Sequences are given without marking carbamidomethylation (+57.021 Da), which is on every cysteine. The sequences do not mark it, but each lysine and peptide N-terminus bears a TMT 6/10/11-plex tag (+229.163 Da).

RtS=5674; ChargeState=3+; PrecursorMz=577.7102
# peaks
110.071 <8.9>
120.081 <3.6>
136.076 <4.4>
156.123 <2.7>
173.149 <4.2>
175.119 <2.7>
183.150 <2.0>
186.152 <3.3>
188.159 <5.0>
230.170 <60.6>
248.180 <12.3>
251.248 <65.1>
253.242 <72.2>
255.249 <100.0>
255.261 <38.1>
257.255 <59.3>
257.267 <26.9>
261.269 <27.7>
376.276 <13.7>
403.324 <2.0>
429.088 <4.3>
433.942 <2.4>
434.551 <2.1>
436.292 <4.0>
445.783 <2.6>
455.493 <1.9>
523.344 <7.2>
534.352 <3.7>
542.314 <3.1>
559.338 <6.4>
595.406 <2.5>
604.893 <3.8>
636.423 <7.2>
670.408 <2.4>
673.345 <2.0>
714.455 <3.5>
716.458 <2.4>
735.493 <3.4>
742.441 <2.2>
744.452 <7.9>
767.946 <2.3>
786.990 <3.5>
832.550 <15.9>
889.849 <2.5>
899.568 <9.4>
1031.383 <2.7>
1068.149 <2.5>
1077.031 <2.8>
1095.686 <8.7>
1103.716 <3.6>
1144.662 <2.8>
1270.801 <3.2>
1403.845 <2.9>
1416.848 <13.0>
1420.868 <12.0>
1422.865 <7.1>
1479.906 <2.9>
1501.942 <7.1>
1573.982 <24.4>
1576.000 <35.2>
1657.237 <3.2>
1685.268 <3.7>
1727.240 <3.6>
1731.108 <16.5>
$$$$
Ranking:
* PTNKPVLFK (confidence 90%)
Modifications: only the fixed ones; Theoretical neutral mass: 1730.1063 Da; Intensity explained: 20%; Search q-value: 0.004; Protein: Dolichyl-diphosphooligosaccharide--protein glycosyltransferase 48 kDa subunit (A0A3Q2FLN6); Position in protein: 199-207; Taxon: Cyprinodon variegatus; Neutral mass: 1730.109 Da
Fragment annotation: 120.081: imm. F | 230.170: intact tag | 376.276: y1 | 523.344: y2 | 542.314: b3 | 595.406: y6^2 | 604.893: b7^2 | 636.423: y3 | 735.493: y4 | 832.550: y5 | 899.568: b4 | 1095.686: b6 | 1731.108: p

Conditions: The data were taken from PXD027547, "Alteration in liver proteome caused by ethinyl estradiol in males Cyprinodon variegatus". Origin (species): Cyprinodon variegatus. Sample details: run type: fraction series; material: liver; sex: male; TMT mix: 5 ethinyl estradiol 100 ng/L pools and 5 solvent control (DMSO) pools; time: 7 days exposure. Enzymatic digestion was performed using trypsin. The experiment used LTQ Orbitrap Elite as its mass spectrometer.